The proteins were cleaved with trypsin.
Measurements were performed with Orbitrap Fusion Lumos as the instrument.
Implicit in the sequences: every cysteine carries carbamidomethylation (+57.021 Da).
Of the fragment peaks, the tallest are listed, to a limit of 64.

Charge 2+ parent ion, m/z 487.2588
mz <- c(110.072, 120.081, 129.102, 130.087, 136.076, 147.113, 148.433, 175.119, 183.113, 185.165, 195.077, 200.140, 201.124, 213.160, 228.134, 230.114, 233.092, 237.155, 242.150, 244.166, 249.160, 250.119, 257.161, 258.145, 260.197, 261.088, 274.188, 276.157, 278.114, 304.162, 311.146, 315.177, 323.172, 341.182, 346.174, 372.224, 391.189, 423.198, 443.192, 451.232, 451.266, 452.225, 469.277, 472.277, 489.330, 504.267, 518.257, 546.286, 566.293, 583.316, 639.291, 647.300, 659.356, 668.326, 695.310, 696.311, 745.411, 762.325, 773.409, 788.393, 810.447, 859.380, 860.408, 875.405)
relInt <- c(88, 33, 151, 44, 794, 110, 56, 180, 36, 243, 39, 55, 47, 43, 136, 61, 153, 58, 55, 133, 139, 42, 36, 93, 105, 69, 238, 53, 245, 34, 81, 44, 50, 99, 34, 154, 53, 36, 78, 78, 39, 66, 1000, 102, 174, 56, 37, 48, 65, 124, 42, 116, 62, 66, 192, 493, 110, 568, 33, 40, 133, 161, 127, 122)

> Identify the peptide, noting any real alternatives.
YNLNPPQK (confidence 99%)

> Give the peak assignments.
y(1)-H2O = 129.10; y(1)-NH3 = 130.09; imm. Y = 136.08; y(1) = 147.11; a(2) = 250.12; y(2)-H2O = 257.16; y(2)-NH3 = 258.15; b(2)-NH3 = 261.09; b(2) = 278.11; int(PPQ) = 323.17; y(3) = 372.22; y(4)-H2O = 451.27; y(4) = 469.28; y(5)-NH3 = 566.29; y(5) = 583.32; y(7) = 810.45